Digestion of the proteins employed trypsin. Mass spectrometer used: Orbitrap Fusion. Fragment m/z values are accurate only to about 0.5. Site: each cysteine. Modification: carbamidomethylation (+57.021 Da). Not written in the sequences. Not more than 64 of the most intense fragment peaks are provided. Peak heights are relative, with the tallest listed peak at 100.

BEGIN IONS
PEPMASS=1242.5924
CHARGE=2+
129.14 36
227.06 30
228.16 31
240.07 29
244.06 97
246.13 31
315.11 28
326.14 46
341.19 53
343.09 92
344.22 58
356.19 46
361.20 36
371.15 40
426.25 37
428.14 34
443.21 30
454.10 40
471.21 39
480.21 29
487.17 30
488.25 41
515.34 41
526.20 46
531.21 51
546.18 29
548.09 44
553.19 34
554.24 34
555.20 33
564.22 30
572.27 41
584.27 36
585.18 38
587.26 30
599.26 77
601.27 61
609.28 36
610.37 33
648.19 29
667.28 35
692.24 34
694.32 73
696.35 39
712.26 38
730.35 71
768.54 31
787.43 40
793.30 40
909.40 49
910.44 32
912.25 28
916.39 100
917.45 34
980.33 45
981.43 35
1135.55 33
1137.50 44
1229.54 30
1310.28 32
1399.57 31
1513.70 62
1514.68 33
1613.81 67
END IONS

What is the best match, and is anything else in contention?
NEVQQMLAQSAM[+15.9949]DLSQYGIDVK
Chance of being right: 95%
Other candidates: NEVQQM[+15.9949]LAQSAMDLSQYGIDVK (prob. 5%)
Localization is not certain.

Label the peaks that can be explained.
246.13 (y_2) | 361.20 (y_3) | 531.21 (y_5) | 694.32 (y_6) | 909.40 (y_8) | 1137.50 (y_10) | 244.06 (b_2) | 343.09 (b_3) | 471.21 (b_4) | 599.26 (b_5) | 730.35 (b_6) | 129.14 (y_1-H2O) | 228.16 (y_2-H2O) | 227.06 (b_2-NH3) | 454.10 (b_4-NH3) | 712.26 (b_6-H2O) | 315.11 (a_3) | 443.21 (a_4) | 910.44 (y_8 M+1)

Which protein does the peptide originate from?
Trigger factor (tig, Q118P4), residues 323 to 344.